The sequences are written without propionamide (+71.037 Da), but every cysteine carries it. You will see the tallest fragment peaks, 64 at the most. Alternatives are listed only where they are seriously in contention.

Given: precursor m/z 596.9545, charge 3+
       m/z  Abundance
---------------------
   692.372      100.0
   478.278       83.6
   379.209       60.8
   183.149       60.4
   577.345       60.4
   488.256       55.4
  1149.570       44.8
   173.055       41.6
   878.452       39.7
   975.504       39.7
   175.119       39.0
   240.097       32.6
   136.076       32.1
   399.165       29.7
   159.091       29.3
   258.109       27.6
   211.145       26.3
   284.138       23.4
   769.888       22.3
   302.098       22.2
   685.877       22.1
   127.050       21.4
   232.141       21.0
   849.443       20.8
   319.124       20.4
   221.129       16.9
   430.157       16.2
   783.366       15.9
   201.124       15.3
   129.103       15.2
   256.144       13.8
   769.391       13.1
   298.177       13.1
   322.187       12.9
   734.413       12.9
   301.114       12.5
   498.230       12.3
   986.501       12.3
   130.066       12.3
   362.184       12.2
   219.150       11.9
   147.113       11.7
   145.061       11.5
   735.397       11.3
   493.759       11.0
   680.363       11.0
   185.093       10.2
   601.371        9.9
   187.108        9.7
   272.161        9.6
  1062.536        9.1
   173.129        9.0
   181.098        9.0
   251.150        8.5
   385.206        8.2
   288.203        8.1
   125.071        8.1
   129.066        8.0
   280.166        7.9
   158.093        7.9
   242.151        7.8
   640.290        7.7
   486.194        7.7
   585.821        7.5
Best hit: GDEQPISSPWDVVFGR 99%
Precursor mass error: -3.5 ppm | Share of listed intensity explained: 70% | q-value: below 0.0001 | Protein: NHL repeat-containing protein 2 (NHLRC2, A4IF69) | Observed mass: 1787.842 Da | Residues whose order the peaks leave open: G1-D2, P5-I6
Labelled peaks: 145.061 (a2); 158.093 (y1-NH3); 159.091 (imm W); 173.055 (b2); 173.129 (IS-CO internal); 175.119 (y1); 183.149 (PI-CO internal); 185.093 (SP internal); 201.124 (IS internal); 211.145 (PI internal); 232.141 (y2); 240.097 (EQ-H2O internal); 256.144 (PW-CO internal); 258.109 (EQ internal); 280.166 (PIS-H2O internal); 284.138 (PW internal); 298.177 (PIS internal); 302.098 (b3); 362.184 (y3-NH3); 379.209 (y3); 385.206 (PISS internal); 399.165 (PWD internal); 430.157 (b4); 478.278 (y4); 488.256 (y8^2); 577.345 (y5); 640.290 (b6); 692.372 (y6); 878.452 (y7); 975.504 (y8); 1062.536 (y9); 1149.570 (y10)

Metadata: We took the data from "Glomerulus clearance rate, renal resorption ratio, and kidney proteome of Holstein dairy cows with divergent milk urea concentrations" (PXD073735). The biological material was derived from Bos taurus. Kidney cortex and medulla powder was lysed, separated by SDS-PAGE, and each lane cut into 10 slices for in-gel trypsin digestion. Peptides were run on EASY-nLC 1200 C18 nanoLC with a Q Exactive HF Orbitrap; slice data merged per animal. Sample conditions: strain: German Holstein; material: kidney cortex and medulla; medium: total mixed ration, 15% crude protein. The sample was digested using trypsin. Measured on Q Exactive HF.